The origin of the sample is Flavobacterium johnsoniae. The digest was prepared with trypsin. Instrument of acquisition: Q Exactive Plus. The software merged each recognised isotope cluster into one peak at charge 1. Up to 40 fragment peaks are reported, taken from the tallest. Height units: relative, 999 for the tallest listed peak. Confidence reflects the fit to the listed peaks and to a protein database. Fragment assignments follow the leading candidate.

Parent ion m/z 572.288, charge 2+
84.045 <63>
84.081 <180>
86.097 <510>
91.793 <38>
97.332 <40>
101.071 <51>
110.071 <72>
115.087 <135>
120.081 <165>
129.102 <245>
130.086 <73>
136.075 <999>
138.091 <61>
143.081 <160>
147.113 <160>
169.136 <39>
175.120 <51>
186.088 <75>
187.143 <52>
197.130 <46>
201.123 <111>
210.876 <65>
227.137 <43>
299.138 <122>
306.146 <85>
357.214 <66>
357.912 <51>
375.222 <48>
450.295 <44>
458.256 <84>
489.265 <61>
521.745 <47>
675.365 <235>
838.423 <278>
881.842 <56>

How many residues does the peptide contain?
10 amino acid residues.

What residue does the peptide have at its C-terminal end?
Lysine [K].

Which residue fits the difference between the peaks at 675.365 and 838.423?
The two peaks differ by 163.058; this matches tyrosine (Y), residue mass 163.063.

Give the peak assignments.
147.11,y1 +K
375.22,y3 +ID
489.27,y4 +N
675.37,y6 +SV
838.42,y7 +Y
143.08,b2 +AA
306.15,b3 +Y
129.10,y1-H2O
130.09,y1-NH3
357.21,y3-H2O
115.09,a2
84.08,immonium K-NH3
86.10,immonium L/I
136.08,immonium Y

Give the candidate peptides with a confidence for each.
AAYYSVNIDK (prob. 0.99)

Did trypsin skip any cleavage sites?
There are none.

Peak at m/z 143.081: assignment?
The ion observed at m/z 143.081 is b2. It represents the first 2 residues (AA), charge 1+.

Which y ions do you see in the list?
y1, y3, y4, y6 and y7.

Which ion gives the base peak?
What appears at m/z 136.075 is immonium Y, namely the immonium ion of tyrosine.